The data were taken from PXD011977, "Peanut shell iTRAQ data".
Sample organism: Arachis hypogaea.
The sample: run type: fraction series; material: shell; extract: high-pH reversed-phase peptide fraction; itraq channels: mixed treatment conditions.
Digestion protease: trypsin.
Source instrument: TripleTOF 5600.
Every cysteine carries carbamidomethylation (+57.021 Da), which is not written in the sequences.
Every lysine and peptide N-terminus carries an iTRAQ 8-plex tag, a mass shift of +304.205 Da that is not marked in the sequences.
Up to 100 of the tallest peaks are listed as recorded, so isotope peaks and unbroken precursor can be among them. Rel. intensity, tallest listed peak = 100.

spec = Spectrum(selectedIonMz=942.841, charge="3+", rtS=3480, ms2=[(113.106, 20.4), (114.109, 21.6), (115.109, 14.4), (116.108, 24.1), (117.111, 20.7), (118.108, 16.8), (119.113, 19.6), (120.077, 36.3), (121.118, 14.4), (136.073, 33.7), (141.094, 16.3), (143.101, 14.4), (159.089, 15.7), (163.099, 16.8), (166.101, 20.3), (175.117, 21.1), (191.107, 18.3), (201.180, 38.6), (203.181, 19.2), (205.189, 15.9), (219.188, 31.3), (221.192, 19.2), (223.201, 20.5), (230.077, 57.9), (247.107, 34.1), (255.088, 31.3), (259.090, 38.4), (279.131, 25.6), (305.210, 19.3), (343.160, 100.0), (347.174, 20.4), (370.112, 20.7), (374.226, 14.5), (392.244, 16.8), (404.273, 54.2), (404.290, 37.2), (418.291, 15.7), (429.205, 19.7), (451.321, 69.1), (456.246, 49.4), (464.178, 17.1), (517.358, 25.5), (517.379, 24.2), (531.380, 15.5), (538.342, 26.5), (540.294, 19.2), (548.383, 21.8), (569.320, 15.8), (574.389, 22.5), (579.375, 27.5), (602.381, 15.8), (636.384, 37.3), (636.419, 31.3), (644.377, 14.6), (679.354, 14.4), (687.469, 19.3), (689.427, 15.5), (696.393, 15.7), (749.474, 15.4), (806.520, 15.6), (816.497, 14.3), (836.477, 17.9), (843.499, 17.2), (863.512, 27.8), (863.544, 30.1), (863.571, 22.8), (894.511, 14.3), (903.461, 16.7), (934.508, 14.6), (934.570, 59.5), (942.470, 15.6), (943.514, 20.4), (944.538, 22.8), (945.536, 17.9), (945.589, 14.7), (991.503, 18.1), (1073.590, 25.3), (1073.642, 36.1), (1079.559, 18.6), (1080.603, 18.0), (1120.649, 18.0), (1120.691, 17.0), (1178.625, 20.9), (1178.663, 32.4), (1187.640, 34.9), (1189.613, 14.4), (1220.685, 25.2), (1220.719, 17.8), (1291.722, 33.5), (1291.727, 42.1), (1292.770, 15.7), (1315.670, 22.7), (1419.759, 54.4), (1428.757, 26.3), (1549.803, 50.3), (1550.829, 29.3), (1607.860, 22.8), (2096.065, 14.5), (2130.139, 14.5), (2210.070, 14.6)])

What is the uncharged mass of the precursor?
2825.501 Da, the result of (m/z minus 1.00728) times 3.

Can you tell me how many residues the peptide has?
Length: 22 residues.

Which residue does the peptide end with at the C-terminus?
Lysine, written K.

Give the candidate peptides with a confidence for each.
{"VLGIEEQFAQMGVSVAGGLGQK": 0.99}

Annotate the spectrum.
tag reporter 113.106; tag reporter 114.109; tag reporter 115.109; tag reporter 116.108; tag reporter 117.111; tag reporter 118.108; tag reporter 119.113; tag reporter 121.118; tag ion 305.210; b1 404.273; y1 451.321; b2 517.358; b3 574.389; y2 579.375; b4 687.469; y4 749.474; b5 816.497; y6 863.512; y7 934.570; y9 1120.649; b8 1220.685; b9 1291.722; b10 1419.759; b11 1550.829; b12 1607.860

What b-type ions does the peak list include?
b1, b2, b3, b4, b5, b8, b9, b10, b11 and b12.

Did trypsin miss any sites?
No missed cleavages.

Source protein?
PB1 domain-containing protein (Ahy_B09g099902, A0A444XW58), residues 307 to 328 (shared; other genes: 1).

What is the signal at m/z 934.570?
The annotation at m/z 934.570 is y7, which stands for the last 7 residues (AGGLGQK), charge 1+.